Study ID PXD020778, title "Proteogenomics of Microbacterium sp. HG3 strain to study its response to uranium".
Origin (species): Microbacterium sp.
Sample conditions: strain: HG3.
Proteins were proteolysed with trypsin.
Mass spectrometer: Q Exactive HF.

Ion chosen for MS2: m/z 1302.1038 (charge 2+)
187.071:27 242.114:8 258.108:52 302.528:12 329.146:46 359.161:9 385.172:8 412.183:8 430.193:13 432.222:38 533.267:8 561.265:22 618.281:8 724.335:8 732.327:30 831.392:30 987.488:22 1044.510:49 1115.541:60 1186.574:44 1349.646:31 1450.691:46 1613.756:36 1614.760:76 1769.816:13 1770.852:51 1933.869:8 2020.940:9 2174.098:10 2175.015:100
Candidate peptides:
* DAAATPGSYGVYTYAAGGVVNADQER: almost certain, 99%
Mods: none
Precursor mass error: -0.2 ppm
Bond coverage: 15 of 25
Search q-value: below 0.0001
Neutral mass: 2602.193 Da
Order not shown by the fragments: D1-A2, P6-V11, G18-V19, A22-D23, Q24-R26
Labelled peaks:
187.071	b2
242.114	int. PGS
258.108	b3
329.146	b4
412.183	b5-H2O
430.193	b5
432.222	y3
561.265	int. PGSYGV
618.281	y5
732.327	y6
831.392	y7
987.488	y9
1044.510	y10
1115.541	y11
1186.574	y12
1349.646	y13
1450.691	y14
1613.756	y15